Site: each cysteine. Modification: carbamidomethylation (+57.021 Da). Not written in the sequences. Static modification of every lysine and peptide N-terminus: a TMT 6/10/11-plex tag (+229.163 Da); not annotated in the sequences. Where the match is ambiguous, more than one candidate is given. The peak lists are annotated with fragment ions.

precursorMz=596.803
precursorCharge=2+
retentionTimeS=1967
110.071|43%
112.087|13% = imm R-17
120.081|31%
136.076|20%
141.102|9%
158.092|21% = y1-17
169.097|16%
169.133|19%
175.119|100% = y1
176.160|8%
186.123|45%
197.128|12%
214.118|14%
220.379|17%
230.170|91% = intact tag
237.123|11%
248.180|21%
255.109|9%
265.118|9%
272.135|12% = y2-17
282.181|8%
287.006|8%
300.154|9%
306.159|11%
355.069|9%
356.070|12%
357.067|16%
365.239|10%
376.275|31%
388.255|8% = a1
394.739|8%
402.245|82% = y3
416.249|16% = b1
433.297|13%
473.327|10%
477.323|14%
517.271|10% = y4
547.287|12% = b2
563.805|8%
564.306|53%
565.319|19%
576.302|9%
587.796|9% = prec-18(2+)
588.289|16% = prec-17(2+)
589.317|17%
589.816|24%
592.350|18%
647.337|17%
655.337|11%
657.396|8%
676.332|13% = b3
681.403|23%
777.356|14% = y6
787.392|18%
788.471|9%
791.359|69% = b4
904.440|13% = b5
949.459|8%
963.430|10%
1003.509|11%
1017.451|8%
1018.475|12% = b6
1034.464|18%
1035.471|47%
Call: WMEDLNR
Reliability: 99%
Elemental formula: C49[13C]4H82N13[15N]O15S
Calculated mass: 1191.5909 Da
Cleavages seen: 6 of 6
Species: Oceanidesulfovibrio marinus
Measured neutral mass: 1191.591 Da

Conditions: The biological source of the sample is Oceanidesulfovibrio marinus. Recorded for this sample: run type: fraction series; strain: CS1; material: cells. Cleavage enzyme: trypsin. Measured on Q Exactive Plus (HCD).